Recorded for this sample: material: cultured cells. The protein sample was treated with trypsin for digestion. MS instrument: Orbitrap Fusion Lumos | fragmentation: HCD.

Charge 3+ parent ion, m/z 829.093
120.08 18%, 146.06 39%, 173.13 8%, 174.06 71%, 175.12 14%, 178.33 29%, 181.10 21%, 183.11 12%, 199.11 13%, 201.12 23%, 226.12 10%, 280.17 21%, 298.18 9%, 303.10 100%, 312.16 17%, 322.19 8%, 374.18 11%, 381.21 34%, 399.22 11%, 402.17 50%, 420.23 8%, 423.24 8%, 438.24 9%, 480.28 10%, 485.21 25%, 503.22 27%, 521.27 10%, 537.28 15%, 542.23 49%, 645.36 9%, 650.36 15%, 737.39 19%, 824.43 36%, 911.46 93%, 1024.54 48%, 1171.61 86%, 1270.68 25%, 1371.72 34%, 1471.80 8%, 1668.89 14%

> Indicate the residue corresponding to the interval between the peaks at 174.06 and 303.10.
A gap of 129.04 fits glutamate (E), residue mass 129.04.

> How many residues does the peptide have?
Peptide length = 23 residues.

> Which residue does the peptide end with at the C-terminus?
R, that is, arginine.

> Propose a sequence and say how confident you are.
(ac)-MEVTGVSAPTVTVFISSSLNTFR
Confidence: very strong, 99%

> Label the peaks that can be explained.
120.08 Imm-F; 146.06 a1; 173.13 internal-VT-CO; 174.06 b1; 175.12 y1; 181.10 internal-PT-H2O; 183.11 internal-VT-H2O; 199.11 internal-PT; 201.12 internal-VT; 280.17 internal-PTV-H2O; 298.18 internal-PTV; 303.10 b2; 322.19 y2; 374.18 a3; 399.22 internal-PTVT; 402.17 b3; 423.24 y3; 485.21 b4-H2O; 503.22 b4; 537.28 y4; 542.23 b5-H2O; 645.36 internal-PTVTVF; 650.36 y5; 737.39 y6; 824.43 y7; 911.46 y8; 1024.54 y9; 1171.61 y10; 1270.68 y11; 1371.72 y12; 1668.89 y15

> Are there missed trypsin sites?
No missed cleavages.